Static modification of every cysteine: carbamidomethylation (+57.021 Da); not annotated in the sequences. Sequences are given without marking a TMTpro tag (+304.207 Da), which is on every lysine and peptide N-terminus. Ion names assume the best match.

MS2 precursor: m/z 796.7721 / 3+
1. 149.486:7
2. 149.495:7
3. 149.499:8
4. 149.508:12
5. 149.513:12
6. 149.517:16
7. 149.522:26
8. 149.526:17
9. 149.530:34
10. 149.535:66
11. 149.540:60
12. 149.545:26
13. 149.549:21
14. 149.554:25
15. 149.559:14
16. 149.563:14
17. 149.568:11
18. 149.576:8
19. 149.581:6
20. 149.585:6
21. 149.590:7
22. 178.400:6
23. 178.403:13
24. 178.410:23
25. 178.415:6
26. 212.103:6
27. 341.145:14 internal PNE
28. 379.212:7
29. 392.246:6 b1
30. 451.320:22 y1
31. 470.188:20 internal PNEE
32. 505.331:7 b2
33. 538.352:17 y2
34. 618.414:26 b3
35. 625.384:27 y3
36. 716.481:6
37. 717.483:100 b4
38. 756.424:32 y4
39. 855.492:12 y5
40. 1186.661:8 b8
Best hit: SILVPNEELSM(ox)VMSSK - 99%
Modifications: oxidation on M11; Precursor error: +0.3 ppm; Matched intensity: 38%; Bonds covered: 10 of 15; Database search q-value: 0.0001; Protein match: Protein ELYS (AHCTF1, Q8WYP5); Residues: 2030-2045; Protein's organism: Homo sapiens; Residues whose order the peaks leave open: P5-E8, L9-M11

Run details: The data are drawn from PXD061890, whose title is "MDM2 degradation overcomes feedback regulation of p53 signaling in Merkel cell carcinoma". The sample material stems from Homo sapiens. The digest was prepared with trypsin. The measurements used Orbitrap Fusion Lumos as the mass spectrometer and HCD for fragmentation.